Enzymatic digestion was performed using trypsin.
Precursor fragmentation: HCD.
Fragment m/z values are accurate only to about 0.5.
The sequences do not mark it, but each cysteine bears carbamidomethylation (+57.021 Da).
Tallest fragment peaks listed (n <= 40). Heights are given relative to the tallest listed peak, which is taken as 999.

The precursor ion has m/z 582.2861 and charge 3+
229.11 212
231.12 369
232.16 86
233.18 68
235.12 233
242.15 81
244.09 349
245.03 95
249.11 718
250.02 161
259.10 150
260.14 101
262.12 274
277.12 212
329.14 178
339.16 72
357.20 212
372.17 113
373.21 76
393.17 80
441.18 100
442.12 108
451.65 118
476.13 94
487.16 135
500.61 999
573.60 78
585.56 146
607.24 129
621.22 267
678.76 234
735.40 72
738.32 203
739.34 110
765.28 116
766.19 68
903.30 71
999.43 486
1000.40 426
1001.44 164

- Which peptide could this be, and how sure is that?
  EFLDAGIPHLQMMKD
Confidence: near certain

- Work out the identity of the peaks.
  y2 +KD = 262.12 | y3 +M = 393.17 | y6 +LQM = 765.28 | y7(2+) +H = 451.65 | y8 +P = 999.43 | y8(2+) = 500.61 | y10(2+) +GI = 585.56 | y11(2+) +A = 621.22 | y12(2+) +D = 678.76 | b2 +EF = 277.12 | b2-18 = 259.10 | b3-18 = 372.17 | b4-18 = 487.16 | a2 = 249.11 | y2-18 or b4-18(2+) = 244.09 | y6 iso1 = 766.19